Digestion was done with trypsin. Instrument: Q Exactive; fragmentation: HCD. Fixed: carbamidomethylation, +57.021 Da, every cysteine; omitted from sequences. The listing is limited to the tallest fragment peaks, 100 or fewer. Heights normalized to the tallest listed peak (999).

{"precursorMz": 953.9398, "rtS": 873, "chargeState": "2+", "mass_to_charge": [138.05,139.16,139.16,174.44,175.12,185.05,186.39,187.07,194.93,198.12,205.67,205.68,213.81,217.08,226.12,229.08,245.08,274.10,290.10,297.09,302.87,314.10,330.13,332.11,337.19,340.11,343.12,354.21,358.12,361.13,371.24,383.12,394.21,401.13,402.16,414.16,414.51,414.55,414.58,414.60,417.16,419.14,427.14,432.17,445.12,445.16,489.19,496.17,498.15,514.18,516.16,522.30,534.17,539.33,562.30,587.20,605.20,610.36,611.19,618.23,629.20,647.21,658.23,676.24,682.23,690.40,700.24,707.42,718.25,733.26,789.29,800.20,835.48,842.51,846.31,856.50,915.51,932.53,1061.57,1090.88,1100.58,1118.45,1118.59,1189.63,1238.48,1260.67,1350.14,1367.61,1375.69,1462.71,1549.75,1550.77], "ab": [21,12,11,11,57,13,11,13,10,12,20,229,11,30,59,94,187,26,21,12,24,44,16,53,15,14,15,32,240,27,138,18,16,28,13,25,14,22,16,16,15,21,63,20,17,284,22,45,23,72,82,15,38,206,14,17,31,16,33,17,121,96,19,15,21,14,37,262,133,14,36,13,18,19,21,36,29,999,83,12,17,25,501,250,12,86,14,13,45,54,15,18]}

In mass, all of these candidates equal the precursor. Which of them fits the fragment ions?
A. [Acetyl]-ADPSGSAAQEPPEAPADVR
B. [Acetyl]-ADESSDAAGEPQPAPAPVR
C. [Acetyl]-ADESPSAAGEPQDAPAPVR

B, peptide [Acetyl]-ADESSDAAGEPQPAPAPVR. The counts of b and y ions that match are 2 for A, 21 for B and 9 for C.

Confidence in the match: high, 99%
Ion assignments:
m/z 175.12: y1
m/z 187.07: int DA
m/z 198.12: int PQ-28
m/z 217.08: int ES
m/z 226.12: int PQ
m/z 229.08: b2
m/z 245.08: int DE
m/z 274.10: int SDA
m/z 290.10: int SSD
m/z 314.10: int DES-18
m/z 330.13: a3
m/z 332.11: int DES
m/z 337.19: int PAPA
m/z 340.11: b3-18
m/z 354.21: y3-17
m/z 358.12: b3
m/z 361.13: int SSDA
m/z 371.24: y3
m/z 394.21: int PQPA
m/z 417.16: a4
m/z 419.14: int DESS
m/z 427.14: b4-18
m/z 445.16: b4
m/z 514.18: b5-18
m/z 522.30: y5-17
m/z 539.33: y5
m/z 562.30: int PQPAPA
m/z 610.36: y6
m/z 629.20: b6-18
m/z 647.21: b6
m/z 690.40: y7-17
m/z 700.24: b7-18
m/z 707.42: y7
m/z 718.25: b7
m/z 789.29: b8
m/z 835.48: y8
m/z 846.31: b9
m/z 915.51: y9-17
m/z 932.53: y9
m/z 1061.57: y10
m/z 1100.58: y11-18
m/z 1118.59: y11
m/z 1189.63: y12
m/z 1260.67: y13
m/z 1375.69: y14
m/z 1462.71: y15
m/z 1549.75: y16